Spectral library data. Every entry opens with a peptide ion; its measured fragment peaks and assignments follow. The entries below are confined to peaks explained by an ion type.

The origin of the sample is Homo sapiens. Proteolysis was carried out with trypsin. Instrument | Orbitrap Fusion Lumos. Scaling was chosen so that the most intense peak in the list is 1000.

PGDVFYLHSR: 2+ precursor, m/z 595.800
BEGIN PEAKS
1093.540 -- 600 = y9
1076.520 -- 47 = y9-NH3
1036.520 -- 240 = y8
921.492 -- 316 = y7
904.467 -- 30 = y7-NH3
822.425 -- 981 = y6
805.400 -- 78 = y6-NH3
804.411 -- 22 = y6-H2O
792.389 -- 19 = b7
679.309 -- 29 = b6
675.357 -- 590 = y5
658.331 -- 42 = y5-NH3
657.340 -- 20 = y5-H2O
651.312 -- 32 = a6
586.796 -- 27 = parent-H2O²⁺
561.281 -- 20 = internal-FYLH
547.274 -- 28 = y9²⁺
516.245 -- 70 = b5
512.294 -- 315 = y4
495.267 -- 34 = y4-NH3
488.250 -- 102 = a5
461.251 -- 21 = y7²⁺
414.214 -- 28 = internal-YLH
411.715 -- 34 = y6²⁺
399.210 -- 242 = y3
382.184 -- 87 = y3-NH3
369.177 -- 242 = b4
362.170 -- 20 = internal-DVF
341.181 -- 424 = a4
272.123 -- 40 = internal-GDV
270.108 -- 1000 = b3
262.151 -- 154 = y2
251.150 -- 38 = internal-LH
247.144 -- 21 = internal-VF
225.098 -- 22 = internal-HS
219.148 -- 21 = internal-VF-CO
175.118 -- 115 = y1
155.081 -- 169 = b2
136.075 -- 33 = Y immonium
127.086 -- 82 = a2
120.080 -- 52 = F immonium
110.071 -- 96 = H immonium
END PEAKS
Probability correct: 99%

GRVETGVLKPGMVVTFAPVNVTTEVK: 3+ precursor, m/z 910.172
BEGIN PEAKS
1405.790 -- 241 = b14-H2O
1404.769 -- 338 = y13
1305.704 -- 474 = y12
1204.649 -- 329 = y11
1057.589 -- 455 = y10
1027.072 -- 192 = b20²⁺
986.550 -- 1000 = y9
940.556 -- 863 = b9
871.984 -- 219 = b17²⁺
812.461 -- 804 = b8
790.429 -- 149 = y7
784.464 -- 195 = a8
712.404 -- 128 = b14²⁺
699.379 -- 351 = b7
659.365 -- 153 = y6-NH3
577.318 -- 189 = y5
484.259 -- 157 = internal-PGMVV
476.266 -- 92 = y4
442.239 -- 102 = b4
414.215 -- 124 = internal-KPGM
385.190 -- 347 = internal-PGMV
311.172 -- 177 = internal-PVN
286.122 -- 228 = internal-PGM
END PEAKS
Probability correct: 99%